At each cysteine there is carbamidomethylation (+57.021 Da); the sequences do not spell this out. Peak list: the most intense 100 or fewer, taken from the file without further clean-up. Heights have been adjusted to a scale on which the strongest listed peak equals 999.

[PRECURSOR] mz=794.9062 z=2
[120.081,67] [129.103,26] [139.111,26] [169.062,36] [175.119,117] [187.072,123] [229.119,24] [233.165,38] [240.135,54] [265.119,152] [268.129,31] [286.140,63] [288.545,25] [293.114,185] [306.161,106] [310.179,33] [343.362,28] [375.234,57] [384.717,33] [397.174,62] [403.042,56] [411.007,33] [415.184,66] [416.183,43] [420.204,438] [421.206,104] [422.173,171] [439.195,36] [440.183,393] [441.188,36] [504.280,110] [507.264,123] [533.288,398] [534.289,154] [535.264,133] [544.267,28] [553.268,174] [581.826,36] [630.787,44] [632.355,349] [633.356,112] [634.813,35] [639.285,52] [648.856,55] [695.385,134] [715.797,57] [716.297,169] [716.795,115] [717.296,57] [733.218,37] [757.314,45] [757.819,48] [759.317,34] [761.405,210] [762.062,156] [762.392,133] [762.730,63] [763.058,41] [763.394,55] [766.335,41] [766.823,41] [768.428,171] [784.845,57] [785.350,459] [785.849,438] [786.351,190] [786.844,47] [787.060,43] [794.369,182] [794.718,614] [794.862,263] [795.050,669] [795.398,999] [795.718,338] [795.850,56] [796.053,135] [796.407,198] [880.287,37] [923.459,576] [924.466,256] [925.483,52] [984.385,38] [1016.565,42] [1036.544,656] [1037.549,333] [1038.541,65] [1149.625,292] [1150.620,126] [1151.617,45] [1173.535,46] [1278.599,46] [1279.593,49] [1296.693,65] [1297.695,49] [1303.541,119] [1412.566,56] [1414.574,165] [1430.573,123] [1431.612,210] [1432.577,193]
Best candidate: EYFIIQYQESLR, probability 99%
Modified residues: none | Molecular formula: C74H109N17O22 | Calculated mass: 1587.7933 Da | Precursor error: +2.9 ppm | Cleavages seen: 7 of 11
Fragment matches: [(175.119, "y1"), (375.234, "y3"), (504.280, "y4"), (923.459, "y7"), (1036.544, "y8"), (1149.625, "y9"), (1296.693, "y10"), (648.856, "y10++"), (293.114, "b2"), (440.183, "b3"), (553.268, "b4"), (422.173, "b3-H2O"), (535.264, "b4-H2O"), (265.119, "a2"), (120.081, "imm. F"), (441.188, "b3 isotope"), (924.466, "y7 isotope"), (1037.549, "y8 isotope"), (1150.620, "y9 isotope"), (1151.617, "y9 2nd isotope"), (1297.695, "y10 isotope")]

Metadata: The sample material stems from Homo sapiens. Frag. method: HCD.